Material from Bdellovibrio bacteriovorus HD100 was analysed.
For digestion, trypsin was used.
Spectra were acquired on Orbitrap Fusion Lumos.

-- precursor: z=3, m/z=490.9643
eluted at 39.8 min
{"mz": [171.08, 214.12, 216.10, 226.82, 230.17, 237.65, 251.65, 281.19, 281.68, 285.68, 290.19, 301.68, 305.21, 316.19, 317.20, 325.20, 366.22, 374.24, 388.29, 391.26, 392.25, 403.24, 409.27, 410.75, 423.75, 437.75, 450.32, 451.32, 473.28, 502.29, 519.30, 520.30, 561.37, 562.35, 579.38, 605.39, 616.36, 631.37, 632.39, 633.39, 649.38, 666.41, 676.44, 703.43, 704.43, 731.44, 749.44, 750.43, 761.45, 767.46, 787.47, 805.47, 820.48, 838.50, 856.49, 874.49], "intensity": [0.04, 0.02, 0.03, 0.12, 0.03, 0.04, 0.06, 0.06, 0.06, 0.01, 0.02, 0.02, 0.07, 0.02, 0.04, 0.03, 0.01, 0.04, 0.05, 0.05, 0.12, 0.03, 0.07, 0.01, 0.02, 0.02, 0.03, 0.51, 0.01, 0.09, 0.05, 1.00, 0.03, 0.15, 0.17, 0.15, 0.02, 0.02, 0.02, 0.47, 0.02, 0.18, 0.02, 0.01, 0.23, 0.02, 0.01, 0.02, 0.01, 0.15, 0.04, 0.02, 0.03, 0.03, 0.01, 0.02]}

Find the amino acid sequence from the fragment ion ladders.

For precursor m/z 490.9643 and charge 3+: neutral mass 1469.871 Da.

With water plus a proton (19.018) as the starting point, the y ladder from the C-terminus reads:
y1 451.32: +432.30 = K(+304.21)
y2 579.38: +128.06 = Q
y3 666.41: +87.03 = S
y4 767.46: +101.05 = T
y5 838.50: +71.04 = A
Step from the last y ion to MH+: 632.38 = a gap that this step does not resolve

From a start of one proton (1.007), the b ions read from the N-terminal end:
b1 392.25: +391.24 = S with the terminal +304.21
b2 520.30: +128.05 = Q
b3 633.39: +113.09 = L/I
b4 704.43: +71.04 = A
b5 805.47: +101.04 = T
From the last b ion to the whole peptide (MH+ - H2O): 647.40 = a gap that this step does not resolve

[TMTpro]-SQIATSQK[TMTpro] matches; calculated mass 1469.870 Da. These steps cannot tell L from I.

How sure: 0.99
Identified fragments: {"b2": 520.30, "y1": 451.32, "b3": 633.39, "b4": 704.43, "y3": 666.41, "y2": 579.38, "y2-NH3": 562.35, "y4": 767.46, "a3": 605.39, "b1": 392.25, "b2-H2O": 502.29, "whole tag": 305.21, "y2-NH3²⁺": 281.68, "b5-H2O": 787.47, "y3-NH3²⁺": 325.20, "internal SQ": 216.10, "y5": 838.50, "y5-H2O": 820.48, "y2-H2O": 561.37, "b3-NH3": 616.36, "b5": 805.47, "y2²⁺": 290.19, "a4": 676.44, "y4-NH3": 750.43, "y3-NH3": 649.38, "b6-H2O": 874.49, "y4-H2O": 749.44, "y5-H2O²⁺": 410.75}